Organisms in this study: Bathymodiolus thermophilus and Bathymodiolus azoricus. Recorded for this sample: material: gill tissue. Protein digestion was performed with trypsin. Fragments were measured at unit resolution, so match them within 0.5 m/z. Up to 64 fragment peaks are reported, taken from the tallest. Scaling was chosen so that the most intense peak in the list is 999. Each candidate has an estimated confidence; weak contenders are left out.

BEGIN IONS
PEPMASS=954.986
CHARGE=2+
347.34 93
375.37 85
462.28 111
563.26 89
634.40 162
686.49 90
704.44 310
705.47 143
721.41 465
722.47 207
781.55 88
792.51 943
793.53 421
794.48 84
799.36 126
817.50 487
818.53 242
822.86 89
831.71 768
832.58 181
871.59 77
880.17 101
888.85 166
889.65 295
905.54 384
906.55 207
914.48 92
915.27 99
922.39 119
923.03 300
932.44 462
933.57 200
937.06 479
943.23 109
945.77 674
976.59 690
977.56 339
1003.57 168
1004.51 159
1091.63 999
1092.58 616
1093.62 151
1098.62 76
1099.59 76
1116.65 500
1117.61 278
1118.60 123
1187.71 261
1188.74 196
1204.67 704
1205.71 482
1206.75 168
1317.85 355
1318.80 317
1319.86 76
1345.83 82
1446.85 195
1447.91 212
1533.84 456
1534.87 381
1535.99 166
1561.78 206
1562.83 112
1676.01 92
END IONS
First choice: M(ox)NKSDLIDAIASTADLSK - 99%
Calculated mass: 1907.9510 Da; Cleavages seen: 11 of 17; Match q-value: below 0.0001; Order taken from the database: M1-D5, T13-A14, S17-K18
Peak identities:
* 347.34 = y3
* 462.28 = y4
* 634.40 = y6
* 704.44 = y7-17
* 721.41 = y7
* 722.47 = y7 M+1
* 792.51 = y8
* 793.53 = y8 M+1
* 905.54 = y9
* 906.55 = y9 M+1
* 945.77 = precursor-18^2
* 976.59 = y10
* 977.56 = y10 M+1
* 1091.63 = y11
* 1092.58 = y11 M+1
* 1099.59 = b10-18
* 1117.61 = b10
* 1118.60 = b10 M+1
* 1187.71 = y12-17
* 1204.67 = y12
* 1205.71 = y12 M+1
* 1317.85 = y13
* 1318.80 = y13 M+1
* 1562.83 = b15
* 1676.01 = b16